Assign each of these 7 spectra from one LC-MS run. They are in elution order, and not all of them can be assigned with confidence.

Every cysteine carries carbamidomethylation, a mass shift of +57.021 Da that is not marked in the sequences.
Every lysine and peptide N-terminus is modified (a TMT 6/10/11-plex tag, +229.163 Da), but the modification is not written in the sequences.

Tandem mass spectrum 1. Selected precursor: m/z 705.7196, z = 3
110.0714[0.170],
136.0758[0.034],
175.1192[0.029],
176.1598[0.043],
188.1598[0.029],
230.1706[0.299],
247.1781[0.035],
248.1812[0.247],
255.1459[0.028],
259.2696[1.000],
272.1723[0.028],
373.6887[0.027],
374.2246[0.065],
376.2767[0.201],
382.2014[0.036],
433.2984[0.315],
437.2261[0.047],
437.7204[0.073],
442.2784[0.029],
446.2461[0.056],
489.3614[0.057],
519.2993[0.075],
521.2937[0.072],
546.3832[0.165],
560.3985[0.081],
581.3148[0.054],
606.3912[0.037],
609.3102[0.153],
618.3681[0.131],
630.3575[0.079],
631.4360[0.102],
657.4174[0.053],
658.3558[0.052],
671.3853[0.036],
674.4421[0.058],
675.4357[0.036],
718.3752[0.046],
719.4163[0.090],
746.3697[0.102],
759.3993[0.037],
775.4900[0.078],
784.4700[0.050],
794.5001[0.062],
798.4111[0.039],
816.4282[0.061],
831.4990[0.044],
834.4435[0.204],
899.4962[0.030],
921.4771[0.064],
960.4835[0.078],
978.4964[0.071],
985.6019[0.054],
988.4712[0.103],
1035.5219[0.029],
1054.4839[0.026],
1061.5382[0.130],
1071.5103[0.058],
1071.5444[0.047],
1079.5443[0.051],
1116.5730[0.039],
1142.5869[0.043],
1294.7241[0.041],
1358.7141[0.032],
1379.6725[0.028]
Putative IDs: {"TTSVTDSGTM[Oxidation]LTQLGK picked at isotope +1": 0.99}
Elemental formula: C83[13C]8H158N20[15N]2O32S
Calculated monoisotopic mass: 2113.1342 Da
Neutral mass: 2114.137 Da (M+1 peak)
Peak annotations:
110.0714[0.170] unassigned,
136.0758[0.034] unassigned,
175.1192[0.029] unassigned,
176.1598[0.043] unassigned,
188.1598[0.029] unassigned,
230.1706[0.299] whole tag,
247.1781[0.035] unassigned,
248.1812[0.247] unassigned,
255.1459[0.028] unassigned,
259.2696[1.000] unassigned,
272.1723[0.028] unassigned,
373.6887[0.027] unassigned,
374.2246[0.065] unassigned,
376.2767[0.201] y(1),
382.2014[0.036] unassigned,
433.2984[0.315] y(2),
437.2261[0.047] unassigned,
437.7204[0.073] unassigned,
442.2784[0.029] unassigned,
446.2461[0.056] unassigned,
489.3614[0.057] unassigned,
519.2993[0.075] b(3),
521.2937[0.072] unassigned,
546.3832[0.165] y(3),
560.3985[0.081] unassigned,
581.3148[0.054] unassigned,
606.3912[0.037] unassigned,
609.3102[0.153] unassigned,
618.3681[0.131] b(4),
630.3575[0.079] unassigned,
631.4360[0.102] unassigned,
657.4174[0.053] y(4)-NH3,
658.3558[0.052] unassigned,
671.3853[0.036] unassigned,
674.4421[0.058] y(4),
675.4357[0.036] unassigned,
718.3752[0.046] unassigned,
719.4163[0.090] b(5),
746.3697[0.102] unassigned,
759.3993[0.037] unassigned,
775.4900[0.078] y(5),
784.4700[0.050] unassigned,
794.5001[0.062] unassigned,
798.4111[0.039] unassigned,
816.4282[0.061] b(6)-H2O,
831.4990[0.044] unassigned,
834.4435[0.204] b(6),
899.4962[0.030] unassigned,
921.4771[0.064] b(7),
960.4835[0.078] b(8)-H2O,
978.4964[0.071] b(8),
985.6019[0.054] unassigned,
988.4712[0.103] unassigned,
1035.5219[0.029] unassigned,
1054.4839[0.026] unassigned,
1061.5382[0.130] b(9)-H2O,
1071.5103[0.058] unassigned,
1071.5444[0.047] unassigned,
1079.5443[0.051] b(9),
1116.5730[0.039] unassigned,
1142.5869[0.043] unassigned,
1294.7241[0.041] unassigned,
1358.7141[0.032] unassigned,
1379.6725[0.028] unassigned

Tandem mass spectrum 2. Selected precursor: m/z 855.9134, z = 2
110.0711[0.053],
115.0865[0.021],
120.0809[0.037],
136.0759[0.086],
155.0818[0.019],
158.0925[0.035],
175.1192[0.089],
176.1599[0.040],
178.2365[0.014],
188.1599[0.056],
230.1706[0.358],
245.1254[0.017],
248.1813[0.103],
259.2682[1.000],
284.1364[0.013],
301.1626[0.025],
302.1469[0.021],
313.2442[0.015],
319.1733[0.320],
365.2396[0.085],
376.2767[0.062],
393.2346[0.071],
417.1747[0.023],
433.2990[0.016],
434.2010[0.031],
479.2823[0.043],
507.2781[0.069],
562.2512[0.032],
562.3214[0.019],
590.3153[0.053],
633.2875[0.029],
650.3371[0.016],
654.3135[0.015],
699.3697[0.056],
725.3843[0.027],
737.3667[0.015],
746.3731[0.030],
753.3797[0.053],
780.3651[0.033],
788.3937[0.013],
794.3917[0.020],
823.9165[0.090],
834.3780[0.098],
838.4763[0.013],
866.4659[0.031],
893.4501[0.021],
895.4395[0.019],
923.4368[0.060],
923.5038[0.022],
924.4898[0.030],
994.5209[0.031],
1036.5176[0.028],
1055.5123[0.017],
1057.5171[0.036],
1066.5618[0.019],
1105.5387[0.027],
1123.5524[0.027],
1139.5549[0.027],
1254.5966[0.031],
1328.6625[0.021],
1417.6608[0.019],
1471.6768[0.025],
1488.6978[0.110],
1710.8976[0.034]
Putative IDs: {"YNM[Oxidation]YLGAAFDGSR picked at isotope +1": 0.99}
Elemental formula: C73[13C]4H113N18[15N]O23S
Calculated monoisotopic mass: 1708.8082 Da
Neutral mass: 1709.812 Da (M+1 peak)
Peak annotations:
110.0711[0.053] unassigned,
115.0865[0.021] unassigned,
120.0809[0.037] immonium F,
136.0759[0.086] immonium Y,
155.0818[0.019] unassigned,
158.0925[0.035] y(1)-NH3,
175.1192[0.089] y(1),
176.1599[0.040] unassigned,
178.2365[0.014] unassigned,
188.1599[0.056] unassigned,
230.1706[0.358] whole tag,
245.1254[0.017] y(2)-NH3,
248.1813[0.103] unassigned,
259.2682[1.000] unassigned,
284.1364[0.013] unassigned,
301.1626[0.025] y(3)-H2O,
302.1469[0.021] y(3)-NH3,
313.2442[0.015] unassigned,
319.1733[0.320] y(3),
365.2396[0.085] a(1),
376.2767[0.062] unassigned,
393.2346[0.071] b(1),
417.1747[0.023] y(4)-NH3,
433.2990[0.016] unassigned,
434.2010[0.031] y(4),
479.2823[0.043] a(2),
507.2781[0.069] b(2),
562.2512[0.032] unassigned,
562.3214[0.019] unassigned,
590.3153[0.053] b(3)-CH4SO,
633.2875[0.029] unassigned,
650.3371[0.016] unassigned,
654.3135[0.015] b(3),
699.3697[0.056] unassigned,
725.3843[0.027] unassigned,
737.3667[0.015] unassigned,
746.3731[0.030] unassigned,
753.3797[0.053] b(4)-CH4SO,
780.3651[0.033] y(8),
788.3937[0.013] unassigned,
794.3917[0.020] unassigned,
823.9165[0.090] unassigned,
834.3780[0.098] unassigned,
838.4763[0.013] unassigned,
866.4659[0.031] b(5)-CH4SO,
893.4501[0.021] y(9),
895.4395[0.019] unassigned,
923.4368[0.060] unassigned,
923.5038[0.022] unassigned,
924.4898[0.030] unassigned,
994.5209[0.031] b(7)-CH4SO,
1036.5176[0.028] unassigned,
1055.5123[0.017] unassigned,
1057.5171[0.036] unassigned,
1066.5618[0.019] unassigned,
1105.5387[0.027] unassigned,
1123.5524[0.027] unassigned,
1139.5549[0.027] y(11)-CH4SO,
1254.5966[0.031] unassigned,
1328.6625[0.021] unassigned,
1417.6608[0.019] unassigned,
1471.6768[0.025] unassigned,
1488.6978[0.110] unassigned,
1710.8976[0.034] unassigned

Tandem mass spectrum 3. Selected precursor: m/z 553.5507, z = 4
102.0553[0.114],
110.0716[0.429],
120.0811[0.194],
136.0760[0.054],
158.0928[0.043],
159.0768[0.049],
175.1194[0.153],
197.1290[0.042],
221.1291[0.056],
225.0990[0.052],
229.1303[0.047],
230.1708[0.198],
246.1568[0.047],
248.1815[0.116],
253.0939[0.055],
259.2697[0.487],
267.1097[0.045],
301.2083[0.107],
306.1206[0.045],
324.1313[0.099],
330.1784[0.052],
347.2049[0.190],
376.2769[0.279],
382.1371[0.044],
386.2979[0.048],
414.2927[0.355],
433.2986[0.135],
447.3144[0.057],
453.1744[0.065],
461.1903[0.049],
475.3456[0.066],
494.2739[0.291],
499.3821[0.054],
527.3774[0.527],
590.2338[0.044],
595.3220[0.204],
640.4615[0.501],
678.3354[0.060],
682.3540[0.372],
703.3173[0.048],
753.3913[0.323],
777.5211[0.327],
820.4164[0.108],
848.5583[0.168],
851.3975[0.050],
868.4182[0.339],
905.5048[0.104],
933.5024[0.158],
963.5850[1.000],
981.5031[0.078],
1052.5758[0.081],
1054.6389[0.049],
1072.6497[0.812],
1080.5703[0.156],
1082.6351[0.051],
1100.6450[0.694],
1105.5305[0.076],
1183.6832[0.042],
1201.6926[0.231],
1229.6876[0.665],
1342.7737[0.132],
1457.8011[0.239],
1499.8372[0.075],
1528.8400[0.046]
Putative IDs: {"ALILHADHELN[Deamidated]ASTFTAR picked at isotope +1": 0.90}
Elemental formula: C95[13C]4H157N26[15N]O30
Calculated monoisotopic mass: 2209.1694 Da
Neutral mass: 2210.174 Da (M+1 peak)
Peak annotations:
102.0553[0.114] immonium E,
110.0716[0.429] immonium H,
120.0811[0.194] immonium F,
136.0760[0.054] unassigned,
158.0928[0.043] y(1)-NH3,
159.0768[0.049] int(AS),
175.1194[0.153] y(1),
197.1290[0.042] unassigned,
221.1291[0.056] unassigned,
225.0990[0.052] int(DH-CO),
229.1303[0.047] y(2)-NH3,
230.1708[0.198] whole tag,
246.1568[0.047] y(2),
248.1815[0.116] unassigned,
253.0939[0.055] int(DH),
259.2697[0.487] unassigned,
267.1097[0.045] int(HE),
301.2083[0.107] b(1),
306.1206[0.045] unassigned,
324.1313[0.099] int(HAD),
330.1784[0.052] y(3)-NH3,
347.2049[0.190] y(3),
376.2769[0.279] unassigned,
382.1371[0.044] int(DHE),
386.2979[0.048] a(2),
414.2927[0.355] b(2),
433.2986[0.135] unassigned,
447.3144[0.057] unassigned,
453.1744[0.065] int(ADHE),
461.1903[0.049] int(HADH),
475.3456[0.066] unassigned,
494.2739[0.291] y(4),
499.3821[0.054] a(3),
527.3774[0.527] b(3),
590.2338[0.044] unassigned,
595.3220[0.204] y(5),
640.4615[0.501] b(4),
678.3354[0.060] unassigned,
682.3540[0.372] y(6),
703.3173[0.048] unassigned,
753.3913[0.323] y(7),
777.5211[0.327] b(5),
820.4164[0.108] unassigned,
848.5583[0.168] b(6),
851.3975[0.050] y(8)-NH3,
868.4182[0.339] y(8),
905.5048[0.104] unassigned,
933.5024[0.158] unassigned,
963.5850[1.000] b(7),
981.5031[0.078] y(9),
1052.5758[0.081] unassigned,
1054.6389[0.049] unassigned,
1072.6497[0.812] a(8),
1080.5703[0.156] unassigned,
1082.6351[0.051] b(8)-H2O,
1100.6450[0.694] b(8),
1105.5305[0.076] unassigned,
1183.6832[0.042] unassigned,
1201.6926[0.231] a(9),
1229.6876[0.665] b(9),
1342.7737[0.132] b(10),
1457.8011[0.239] b(11),
1499.8372[0.075] unassigned,
1528.8400[0.046] b(12)

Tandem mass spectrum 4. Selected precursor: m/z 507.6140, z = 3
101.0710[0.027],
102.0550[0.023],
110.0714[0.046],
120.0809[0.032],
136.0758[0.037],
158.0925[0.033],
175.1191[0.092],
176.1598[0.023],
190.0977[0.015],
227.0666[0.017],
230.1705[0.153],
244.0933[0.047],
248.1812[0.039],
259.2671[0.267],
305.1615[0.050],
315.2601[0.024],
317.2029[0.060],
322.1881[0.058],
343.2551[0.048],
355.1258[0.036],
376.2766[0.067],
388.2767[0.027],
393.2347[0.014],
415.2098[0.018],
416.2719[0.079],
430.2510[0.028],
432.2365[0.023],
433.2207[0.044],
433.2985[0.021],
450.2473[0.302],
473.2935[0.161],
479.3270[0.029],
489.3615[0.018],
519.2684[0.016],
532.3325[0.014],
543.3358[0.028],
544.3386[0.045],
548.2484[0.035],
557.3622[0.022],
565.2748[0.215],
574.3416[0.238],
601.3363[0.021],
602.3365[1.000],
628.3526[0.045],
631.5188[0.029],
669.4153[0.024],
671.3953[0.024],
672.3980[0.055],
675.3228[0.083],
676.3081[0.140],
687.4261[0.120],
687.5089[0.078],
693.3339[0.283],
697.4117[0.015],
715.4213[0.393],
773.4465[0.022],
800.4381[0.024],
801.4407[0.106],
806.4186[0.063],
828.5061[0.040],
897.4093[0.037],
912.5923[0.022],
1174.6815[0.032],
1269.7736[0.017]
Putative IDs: {"SVGELLQN[Deamidated]QFR": 0.99}
Elemental formula: C64[13C]4H110N17[15N]O21
Calculated monoisotopic mass: 1519.8197 Da
Neutral mass: 1519.820 Da
Peak annotations:
101.0710[0.027] immonium Q,
102.0550[0.023] immonium E,
110.0714[0.046] unassigned,
120.0809[0.032] immonium F,
136.0758[0.037] unassigned,
158.0925[0.033] y(1)-NH3,
175.1191[0.092] y(1),
176.1598[0.023] unassigned,
190.0977[0.015] unassigned,
227.0666[0.017] unassigned,
230.1705[0.153] whole tag,
244.0933[0.047] int(QN[Deamidated]),
248.1812[0.039] unassigned,
259.2671[0.267] unassigned,
305.1615[0.050] y(2)-NH3,
315.2601[0.024] unassigned,
317.2029[0.060] b(1),
322.1881[0.058] y(2),
343.2551[0.048] unassigned,
355.1258[0.036] unassigned,
376.2766[0.067] unassigned,
388.2767[0.027] a(2),
393.2347[0.014] unassigned,
415.2098[0.018] unassigned,
416.2719[0.079] b(2),
430.2510[0.028] unassigned,
432.2365[0.023] y(3)-H2O,
433.2207[0.044] y(3)-NH3,
433.2985[0.021] unassigned,
450.2473[0.302] y(3),
473.2935[0.161] b(3),
479.3270[0.029] unassigned,
489.3615[0.018] unassigned,
519.2684[0.016] unassigned,
532.3325[0.014] unassigned,
543.3358[0.028] unassigned,
544.3386[0.045] unassigned,
548.2484[0.035] y(4)-NH3,
557.3622[0.022] unassigned,
565.2748[0.215] y(4),
574.3416[0.238] a(4),
601.3363[0.021] unassigned,
602.3365[1.000] b(4),
628.3526[0.045] unassigned,
631.5188[0.029] unassigned,
669.4153[0.024] unassigned,
671.3953[0.024] unassigned,
672.3980[0.055] unassigned,
675.3228[0.083] unassigned,
676.3081[0.140] y(5)-NH3,
687.4261[0.120] a(5),
687.5089[0.078] unassigned,
693.3339[0.283] y(5),
697.4117[0.015] b(5)-H2O,
715.4213[0.393] b(5),
773.4465[0.022] unassigned,
800.4381[0.024] unassigned,
801.4407[0.106] unassigned,
806.4186[0.063] y(6),
828.5061[0.040] b(6),
897.4093[0.037] unassigned,
912.5923[0.022] unassigned,
1174.6815[0.032] unassigned,
1269.7736[0.017] unassigned

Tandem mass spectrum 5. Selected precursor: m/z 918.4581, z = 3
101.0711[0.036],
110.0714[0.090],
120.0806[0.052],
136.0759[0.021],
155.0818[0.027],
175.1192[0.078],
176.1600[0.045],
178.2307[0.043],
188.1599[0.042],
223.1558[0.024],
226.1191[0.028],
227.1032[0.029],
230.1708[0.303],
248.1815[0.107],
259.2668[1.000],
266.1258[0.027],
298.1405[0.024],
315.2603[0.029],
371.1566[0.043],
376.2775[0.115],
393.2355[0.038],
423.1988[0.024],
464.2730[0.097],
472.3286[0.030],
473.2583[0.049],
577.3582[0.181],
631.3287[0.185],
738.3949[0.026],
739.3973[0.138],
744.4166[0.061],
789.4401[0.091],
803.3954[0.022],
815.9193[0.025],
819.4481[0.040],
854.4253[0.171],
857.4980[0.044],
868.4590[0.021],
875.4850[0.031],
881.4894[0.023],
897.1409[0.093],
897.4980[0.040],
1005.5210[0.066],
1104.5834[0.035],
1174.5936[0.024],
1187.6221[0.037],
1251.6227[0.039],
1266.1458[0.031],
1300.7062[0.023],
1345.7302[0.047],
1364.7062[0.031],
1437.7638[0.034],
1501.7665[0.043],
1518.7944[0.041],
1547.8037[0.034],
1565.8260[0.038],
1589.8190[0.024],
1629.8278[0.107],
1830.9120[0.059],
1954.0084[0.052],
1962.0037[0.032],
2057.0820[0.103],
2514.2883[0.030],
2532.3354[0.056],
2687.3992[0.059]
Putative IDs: {"GTQDILPGESDRWQFVEQ[Deamidated]IM[Oxidation]R picked at isotope +2": 0.20, "GTQDILPGESDRWQ[Deamidated]FVEQIM[Oxidation]R picked at isotope +2": 0.15, "GTQDILPGESDRWQFVEQIM[Oxidation]R picked at isotope +3": 0.10, "GTQDILPGESDRWQYVEQIMR picked at isotope +3": 0.05}
Neutral mass: 2752.352 Da (M+2 peak)
Peak annotations under the best match:
101.0711[0.036] immonium Q,
110.0714[0.090] unassigned,
120.0806[0.052] immonium F,
136.0759[0.021] unassigned,
155.0818[0.027] unassigned,
175.1192[0.078] y(1),
176.1600[0.045] unassigned,
178.2307[0.043] unassigned,
188.1599[0.042] unassigned,
223.1558[0.024] unassigned,
226.1191[0.028] unassigned,
227.1032[0.029] unassigned,
230.1708[0.303] whole tag,
248.1815[0.107] unassigned,
259.2668[1.000] unassigned,
266.1258[0.027] unassigned,
298.1405[0.024] unassigned,
315.2603[0.029] unassigned,
371.1566[0.043] unassigned,
376.2775[0.115] unassigned,
393.2355[0.038] unassigned,
423.1988[0.024] unassigned,
464.2730[0.097] unassigned,
472.3286[0.030] unassigned,
473.2583[0.049] unassigned,
577.3582[0.181] unassigned,
631.3287[0.185] b(4),
738.3949[0.026] unassigned,
739.3973[0.138] unassigned,
744.4166[0.061] b(5),
789.4401[0.091] unassigned,
803.3954[0.022] unassigned,
815.9193[0.025] unassigned,
819.4481[0.040] unassigned,
854.4253[0.171] unassigned,
857.4980[0.044] b(6),
868.4590[0.021] unassigned,
875.4850[0.031] unassigned,
881.4894[0.023] unassigned,
897.1409[0.093] unassigned,
897.4980[0.040] unassigned,
1005.5210[0.066] unassigned,
1104.5834[0.035] unassigned,
1174.5936[0.024] unassigned,
1187.6221[0.037] unassigned,
1251.6227[0.039] unassigned,
1266.1458[0.031] unassigned,
1300.7062[0.023] unassigned,
1345.7302[0.047] unassigned,
1364.7062[0.031] unassigned,
1437.7638[0.034] unassigned,
1501.7665[0.043] unassigned,
1518.7944[0.041] unassigned,
1547.8037[0.034] unassigned,
1565.8260[0.038] unassigned,
1589.8190[0.024] unassigned,
1629.8278[0.107] unassigned,
1830.9120[0.059] unassigned,
1954.0084[0.052] unassigned,
1962.0037[0.032] unassigned,
2057.0820[0.103] unassigned,
2514.2883[0.030] unassigned,
2532.3354[0.056] unassigned,
2687.3992[0.059] unassigned

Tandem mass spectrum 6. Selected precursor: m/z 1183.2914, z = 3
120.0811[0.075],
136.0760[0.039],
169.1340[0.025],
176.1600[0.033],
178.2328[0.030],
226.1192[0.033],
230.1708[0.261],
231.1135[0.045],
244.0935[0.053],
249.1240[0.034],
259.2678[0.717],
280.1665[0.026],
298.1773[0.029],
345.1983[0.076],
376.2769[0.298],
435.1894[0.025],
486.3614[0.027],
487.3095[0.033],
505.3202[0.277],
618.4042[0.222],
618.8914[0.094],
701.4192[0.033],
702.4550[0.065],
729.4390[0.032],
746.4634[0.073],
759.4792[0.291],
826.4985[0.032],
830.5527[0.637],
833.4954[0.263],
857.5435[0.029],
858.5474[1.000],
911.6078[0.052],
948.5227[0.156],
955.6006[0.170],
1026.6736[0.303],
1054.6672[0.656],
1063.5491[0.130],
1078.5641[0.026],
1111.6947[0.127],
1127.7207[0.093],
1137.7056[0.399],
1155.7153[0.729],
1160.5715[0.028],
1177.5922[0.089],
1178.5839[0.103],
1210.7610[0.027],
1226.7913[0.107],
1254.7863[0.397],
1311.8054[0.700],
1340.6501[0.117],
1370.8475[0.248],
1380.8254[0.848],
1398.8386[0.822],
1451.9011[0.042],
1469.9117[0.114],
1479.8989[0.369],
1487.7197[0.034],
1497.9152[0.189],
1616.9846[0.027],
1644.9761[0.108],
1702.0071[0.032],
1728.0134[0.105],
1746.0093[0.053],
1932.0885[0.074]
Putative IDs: {"DKGVPVTVGSVFTADQFYNDDSQIEK picked at isotope +1": 0.98}
Elemental formula: C150[13C]12H251N34[15N]3O51
Calculated monoisotopic mass: 3545.8498 Da
Neutral mass: 3546.852 Da (M+1 peak)
Peak annotations:
120.0811[0.075] immonium F,
136.0760[0.039] immonium Y,
169.1340[0.025] unassigned,
176.1600[0.033] unassigned,
178.2328[0.030] unassigned,
226.1192[0.033] unassigned,
230.1708[0.261] whole tag,
231.1135[0.045] int(FT-H2O),
244.0935[0.053] int(DQ),
249.1240[0.034] int(FT),
259.2678[0.717] unassigned,
280.1665[0.026] int(PVT-H2O),
298.1773[0.029] int(PVT),
345.1983[0.076] b(1),
376.2769[0.298] y(1),
435.1894[0.025] int(FTAD),
486.3614[0.027] unassigned,
487.3095[0.033] y(2)-H2O,
505.3202[0.277] y(2),
618.4042[0.222] y(3),
618.8914[0.094] b(8)-H2O(2+),
701.4192[0.033] unassigned,
702.4550[0.065] b(2),
729.4390[0.032] y(4)-NH3,
746.4634[0.073] y(4),
759.4792[0.291] b(3),
826.4985[0.032] unassigned,
830.5527[0.637] a(4),
833.4954[0.263] y(5),
857.5435[0.029] unassigned,
858.5474[1.000] b(4),
911.6078[0.052] unassigned,
948.5227[0.156] y(6),
955.6006[0.170] b(5),
1026.6736[0.303] a(6),
1054.6672[0.656] b(6),
1063.5491[0.130] y(7),
1078.5641[0.026] unassigned,
1111.6947[0.127] unassigned,
1127.7207[0.093] a(7),
1137.7056[0.399] b(7)-H2O,
1155.7153[0.729] b(7),
1160.5715[0.028] y(8)-NH3,
1177.5922[0.089] y(8),
1178.5839[0.103] unassigned,
1210.7610[0.027] unassigned,
1226.7913[0.107] a(8),
1254.7863[0.397] b(8),
1311.8054[0.700] b(9),
1340.6501[0.117] y(9),
1370.8475[0.248] a(10),
1380.8254[0.848] b(10)-H2O,
1398.8386[0.822] b(10),
1451.9011[0.042] unassigned,
1469.9117[0.114] a(11),
1479.8989[0.369] b(11)-H2O,
1487.7197[0.034] y(10),
1497.9152[0.189] b(11),
1616.9846[0.027] a(12),
1644.9761[0.108] b(12),
1702.0071[0.032] unassigned,
1728.0134[0.105] b(13)-H2O,
1746.0093[0.053] b(13),
1932.0885[0.074] b(15)

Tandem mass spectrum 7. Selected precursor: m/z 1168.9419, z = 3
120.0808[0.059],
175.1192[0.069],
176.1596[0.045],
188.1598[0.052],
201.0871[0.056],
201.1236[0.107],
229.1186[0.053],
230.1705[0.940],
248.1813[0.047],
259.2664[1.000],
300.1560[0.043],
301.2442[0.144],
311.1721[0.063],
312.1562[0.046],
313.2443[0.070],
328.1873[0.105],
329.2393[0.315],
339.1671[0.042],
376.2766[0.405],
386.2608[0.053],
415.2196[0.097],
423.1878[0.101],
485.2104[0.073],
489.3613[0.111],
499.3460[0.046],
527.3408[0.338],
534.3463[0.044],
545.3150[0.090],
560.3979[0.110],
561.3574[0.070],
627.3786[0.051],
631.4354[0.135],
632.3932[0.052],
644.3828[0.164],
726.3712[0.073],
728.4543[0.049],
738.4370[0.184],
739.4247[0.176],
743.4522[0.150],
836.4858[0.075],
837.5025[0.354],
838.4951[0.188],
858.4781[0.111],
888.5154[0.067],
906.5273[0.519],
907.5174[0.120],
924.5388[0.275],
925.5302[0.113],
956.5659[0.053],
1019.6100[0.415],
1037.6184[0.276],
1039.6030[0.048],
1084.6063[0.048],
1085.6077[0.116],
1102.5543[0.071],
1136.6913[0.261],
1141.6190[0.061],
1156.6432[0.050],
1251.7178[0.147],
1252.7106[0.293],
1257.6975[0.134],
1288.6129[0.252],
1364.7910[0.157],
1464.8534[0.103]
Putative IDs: {"DTVVVDEDADIELAAQSIFTSAFGFAGQK picked at isotope +2": 0.90}
Elemental formula: C151[13C]8H246N34[15N]2O52
Calculated monoisotopic mass: 3501.7921 Da
Neutral mass: 3503.804 Da (M+2 peak)
Peak annotations:
120.0808[0.059] immonium F,
175.1192[0.069] unassigned,
176.1596[0.045] unassigned,
188.1598[0.052] unassigned,
201.0871[0.056] unassigned,
201.1236[0.107] unassigned,
229.1186[0.053] unassigned,
230.1705[0.940] whole tag,
248.1813[0.047] unassigned,
259.2664[1.000] unassigned,
300.1560[0.043] unassigned,
301.2442[0.144] unassigned,
311.1721[0.063] unassigned,
312.1562[0.046] unassigned,
313.2443[0.070] unassigned,
328.1873[0.105] unassigned,
329.2393[0.315] unassigned,
339.1671[0.042] unassigned,
376.2766[0.405] y(1),
386.2608[0.053] unassigned,
415.2196[0.097] unassigned,
423.1878[0.101] unassigned,
485.2104[0.073] unassigned,
489.3613[0.111] unassigned,
499.3460[0.046] unassigned,
527.3408[0.338] unassigned,
534.3463[0.044] unassigned,
545.3150[0.090] b(3),
560.3979[0.110] unassigned,
561.3574[0.070] y(3),
627.3786[0.051] unassigned,
631.4354[0.135] unassigned,
632.3932[0.052] y(4),
644.3828[0.164] b(4),
726.3712[0.073] unassigned,
728.4543[0.049] unassigned,
738.4370[0.184] unassigned,
739.4247[0.176] unassigned,
743.4522[0.150] b(5),
836.4858[0.075] y(6),
837.5025[0.354] unassigned,
838.4951[0.188] unassigned,
858.4781[0.111] b(6),
888.5154[0.067] unassigned,
906.5273[0.519] unassigned,
907.5174[0.120] unassigned,
924.5388[0.275] unassigned,
925.5302[0.113] unassigned,
956.5659[0.053] unassigned,
1019.6100[0.415] unassigned,
1037.6184[0.276] unassigned,
1039.6030[0.048] unassigned,
1084.6063[0.048] unassigned,
1085.6077[0.116] unassigned,
1102.5543[0.071] b(8),
1136.6913[0.261] unassigned,
1141.6190[0.061] y(9),
1156.6432[0.050] unassigned,
1251.7178[0.147] unassigned,
1252.7106[0.293] unassigned,
1257.6975[0.134] unassigned,
1288.6129[0.252] b(10),
1364.7910[0.157] unassigned,
1464.8534[0.103] unassigned

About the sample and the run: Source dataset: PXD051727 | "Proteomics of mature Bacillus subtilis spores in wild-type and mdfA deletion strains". The sample originates from Bacillus subtilis PY79. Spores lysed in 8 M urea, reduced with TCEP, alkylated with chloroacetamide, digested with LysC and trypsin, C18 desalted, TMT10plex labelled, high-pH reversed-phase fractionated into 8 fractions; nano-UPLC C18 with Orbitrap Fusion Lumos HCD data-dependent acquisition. Sample conditions: strain: PY79; material: mature spores; extract: high pH reversed-phase peptide fraction; fraction: 4. The sample was digested using trypsin.